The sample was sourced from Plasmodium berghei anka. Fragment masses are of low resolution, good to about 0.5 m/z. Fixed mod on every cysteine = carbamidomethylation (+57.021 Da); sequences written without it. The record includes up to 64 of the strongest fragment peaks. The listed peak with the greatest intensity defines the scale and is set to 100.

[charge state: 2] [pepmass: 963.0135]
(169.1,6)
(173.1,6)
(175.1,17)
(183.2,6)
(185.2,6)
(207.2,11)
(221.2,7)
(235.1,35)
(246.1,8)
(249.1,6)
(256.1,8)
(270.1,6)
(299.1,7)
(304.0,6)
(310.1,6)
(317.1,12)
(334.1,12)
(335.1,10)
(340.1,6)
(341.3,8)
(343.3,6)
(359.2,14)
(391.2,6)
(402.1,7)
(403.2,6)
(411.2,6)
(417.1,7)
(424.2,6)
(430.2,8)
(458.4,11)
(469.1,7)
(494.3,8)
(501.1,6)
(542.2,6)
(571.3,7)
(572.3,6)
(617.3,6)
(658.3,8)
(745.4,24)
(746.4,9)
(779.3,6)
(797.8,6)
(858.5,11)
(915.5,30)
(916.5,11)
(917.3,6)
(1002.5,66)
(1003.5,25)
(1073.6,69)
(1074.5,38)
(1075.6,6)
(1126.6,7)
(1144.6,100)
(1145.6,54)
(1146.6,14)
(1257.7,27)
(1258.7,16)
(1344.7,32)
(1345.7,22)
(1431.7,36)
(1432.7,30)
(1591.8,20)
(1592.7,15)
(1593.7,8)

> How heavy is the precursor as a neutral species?
The calculation (m/z − 1.00728) × 2 returns 1924.012 Da.

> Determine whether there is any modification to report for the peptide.
Modifications to report: none.

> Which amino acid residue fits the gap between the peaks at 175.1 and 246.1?
The difference is 71.0, which corresponds to alanine (A), residue mass 71.0.

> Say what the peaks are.
ion	m/z
y1	175.1
y2	246.1
y3	359.2
y5	571.3
y6	658.3
y7	745.4
y8	858.5
y9	915.5
y10	1002.5
y11	1073.6
y12	1144.6
y13	1257.7
y14	1344.7
y15	1431.7
y16	1591.8
b2	235.1
b3	334.1
b4	494.3
y3-H2O	341.3
y12-H2O	1126.6
b3-NH3	317.1
a2	207.2
y4 or y9++	458.4
y7 13C	746.4
y9 13C	916.5
y10 13C	1003.5
y11 13C	1074.5
y12 13C	1145.6
y13 13C	1258.7
y14 13C	1345.7
y15 13C	1432.7
y16 13C	1592.7

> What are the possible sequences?
YAVCSSIAASGISSLVLAR - 99%

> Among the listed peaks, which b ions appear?
b2, b3 and b4.

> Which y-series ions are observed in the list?
y1, y2, y3, y5, y6, y7, y8, y9, y10, y11, y12, y13, y14, y15 and y16.